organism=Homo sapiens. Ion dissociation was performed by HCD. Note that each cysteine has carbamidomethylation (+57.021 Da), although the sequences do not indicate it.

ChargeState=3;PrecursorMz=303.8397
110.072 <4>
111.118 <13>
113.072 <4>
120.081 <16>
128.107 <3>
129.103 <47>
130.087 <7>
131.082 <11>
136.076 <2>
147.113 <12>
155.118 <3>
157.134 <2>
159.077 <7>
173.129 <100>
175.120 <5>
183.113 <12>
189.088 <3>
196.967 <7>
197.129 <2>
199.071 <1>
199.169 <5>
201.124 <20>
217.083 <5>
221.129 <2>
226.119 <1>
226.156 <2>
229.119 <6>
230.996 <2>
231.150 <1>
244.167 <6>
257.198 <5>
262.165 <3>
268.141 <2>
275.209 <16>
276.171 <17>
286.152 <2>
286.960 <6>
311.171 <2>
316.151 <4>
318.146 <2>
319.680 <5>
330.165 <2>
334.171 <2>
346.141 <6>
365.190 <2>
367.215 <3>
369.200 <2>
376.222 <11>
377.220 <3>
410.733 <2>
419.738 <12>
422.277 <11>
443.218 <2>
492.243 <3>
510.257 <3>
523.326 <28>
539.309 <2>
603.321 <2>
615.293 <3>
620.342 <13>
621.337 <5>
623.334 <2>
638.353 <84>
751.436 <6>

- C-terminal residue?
  K, lysine.

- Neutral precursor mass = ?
  Neutral mass = 3 × (m/z − 1.00728) = 908.497 Da.

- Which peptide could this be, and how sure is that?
  ASLDTFKK, probability 99%

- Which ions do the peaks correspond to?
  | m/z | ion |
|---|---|
| 173.129 | internal SL-CO |
| 638.353 | y5 |
| 129.103 | y1-H2O |
| 523.326 | y4 |
| 201.124 | internal SL |
| 276.171 | internal FK |
| 120.081 | immonium F |
| 275.209 | y2 |
| 620.342 | y5-H2O |
| 183.113 | internal SL-H2O |
| 419.738 | y7^2 |
| 147.113 | y1 |
| 422.277 | y3 |
| 131.082 | a2 |
| 376.222 | y6^2 |
| 130.087 | y1-NH3 |
| 159.077 | b2 |
| 244.167 | a3 |
| 229.119 | internal LD |
| 751.436 | y6 |
| 319.680 | y5^2 |
| 217.083 | internal DT |
| 257.198 | y2-H2O |
| 316.151 | internal SLD |
| 492.243 | internal DTFK |
| 367.215 | y6-H2O^2 |
| 189.088 | internal DT-CO |
| 377.220 | internal TFK |
| 262.165 | y4^2 |
| 410.733 | y7-H2O^2 |
| 330.165 | internal LDT |
| 199.071 | internal DT-H2O |

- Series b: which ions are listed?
  b2.

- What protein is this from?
  Beta-centractin (ACTR1B, P42025), residues 348 to 355 (other genes whose proteins hold it: 1).

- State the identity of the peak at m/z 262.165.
  Ion: y4^2. m/z: 262.165. Corresponds to the last 4 residues (TFKK), charge 2+.